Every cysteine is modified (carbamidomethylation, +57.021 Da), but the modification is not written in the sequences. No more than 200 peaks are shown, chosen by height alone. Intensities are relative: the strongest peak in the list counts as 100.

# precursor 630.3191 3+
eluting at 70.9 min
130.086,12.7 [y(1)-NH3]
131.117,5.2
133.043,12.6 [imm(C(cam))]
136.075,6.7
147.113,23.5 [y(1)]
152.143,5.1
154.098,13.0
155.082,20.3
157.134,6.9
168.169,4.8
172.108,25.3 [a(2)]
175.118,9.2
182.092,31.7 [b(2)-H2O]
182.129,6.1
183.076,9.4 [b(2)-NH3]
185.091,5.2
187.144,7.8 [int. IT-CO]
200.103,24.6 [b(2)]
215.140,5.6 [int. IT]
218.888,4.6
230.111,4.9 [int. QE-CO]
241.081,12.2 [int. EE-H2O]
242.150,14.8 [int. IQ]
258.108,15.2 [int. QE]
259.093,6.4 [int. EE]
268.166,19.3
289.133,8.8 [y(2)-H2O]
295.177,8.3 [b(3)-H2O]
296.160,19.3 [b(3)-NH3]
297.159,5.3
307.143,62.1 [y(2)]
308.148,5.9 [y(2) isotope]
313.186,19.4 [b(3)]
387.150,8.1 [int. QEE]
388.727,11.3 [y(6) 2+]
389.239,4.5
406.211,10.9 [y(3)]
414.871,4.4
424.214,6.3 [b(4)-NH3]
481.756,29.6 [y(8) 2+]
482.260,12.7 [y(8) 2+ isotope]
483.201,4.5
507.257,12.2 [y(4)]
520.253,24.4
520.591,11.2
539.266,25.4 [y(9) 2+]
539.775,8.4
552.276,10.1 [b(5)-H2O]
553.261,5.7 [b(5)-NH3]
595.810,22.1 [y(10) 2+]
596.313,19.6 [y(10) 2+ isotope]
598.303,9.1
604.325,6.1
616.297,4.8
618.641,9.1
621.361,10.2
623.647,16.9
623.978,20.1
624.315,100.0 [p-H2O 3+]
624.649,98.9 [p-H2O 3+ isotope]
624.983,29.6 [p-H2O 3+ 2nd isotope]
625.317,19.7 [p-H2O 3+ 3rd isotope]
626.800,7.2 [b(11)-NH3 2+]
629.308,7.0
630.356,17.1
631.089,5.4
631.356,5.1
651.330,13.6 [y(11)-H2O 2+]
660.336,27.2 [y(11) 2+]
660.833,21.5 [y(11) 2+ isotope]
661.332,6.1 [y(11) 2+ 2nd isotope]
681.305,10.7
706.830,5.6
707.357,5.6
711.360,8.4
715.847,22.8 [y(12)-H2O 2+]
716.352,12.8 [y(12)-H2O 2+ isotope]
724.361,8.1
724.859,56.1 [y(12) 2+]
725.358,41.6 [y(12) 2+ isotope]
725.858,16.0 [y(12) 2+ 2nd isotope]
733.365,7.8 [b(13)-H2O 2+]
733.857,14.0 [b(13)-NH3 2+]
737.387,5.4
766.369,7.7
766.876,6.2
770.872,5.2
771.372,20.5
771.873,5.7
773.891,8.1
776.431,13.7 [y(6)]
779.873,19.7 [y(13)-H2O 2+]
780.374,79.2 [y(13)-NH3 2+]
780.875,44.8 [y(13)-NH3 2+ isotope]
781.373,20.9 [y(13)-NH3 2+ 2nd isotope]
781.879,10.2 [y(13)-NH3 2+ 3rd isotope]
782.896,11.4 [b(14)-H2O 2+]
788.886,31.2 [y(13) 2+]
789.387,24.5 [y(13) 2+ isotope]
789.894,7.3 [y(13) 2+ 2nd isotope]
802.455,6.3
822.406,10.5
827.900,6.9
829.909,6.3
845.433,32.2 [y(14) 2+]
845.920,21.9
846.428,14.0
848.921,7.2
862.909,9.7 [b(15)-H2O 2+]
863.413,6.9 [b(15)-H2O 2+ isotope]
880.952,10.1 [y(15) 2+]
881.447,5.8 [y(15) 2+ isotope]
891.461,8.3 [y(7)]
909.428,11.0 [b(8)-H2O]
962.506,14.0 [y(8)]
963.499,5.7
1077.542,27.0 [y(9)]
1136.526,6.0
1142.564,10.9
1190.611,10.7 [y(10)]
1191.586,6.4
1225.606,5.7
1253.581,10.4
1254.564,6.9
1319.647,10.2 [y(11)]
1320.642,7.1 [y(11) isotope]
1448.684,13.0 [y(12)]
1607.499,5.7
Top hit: QAIQEEIDADRITVCK (high)
Mods: only the fixed ones | Chemical formula: C78H133N23O29S | Calculated monoisotopic mass: 1887.9360 Da | Error: -0.3 ppm | Matched intensity: 74% | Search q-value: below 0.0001 | Protein match: Processing protease (BATR1942_06235, A0ABM5LWW2) | Residues: 408-423

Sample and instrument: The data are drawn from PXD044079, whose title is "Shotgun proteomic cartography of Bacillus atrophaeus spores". Organism: Bacillus atrophaeus ATCC 9372. Recorded for this sample: strain: ATCC 9372; material: spores; extract: SDS-PAGE single band, trypsin digest. Protease used: trypsin. Measurements were performed with Q Exactive HF as the instrument.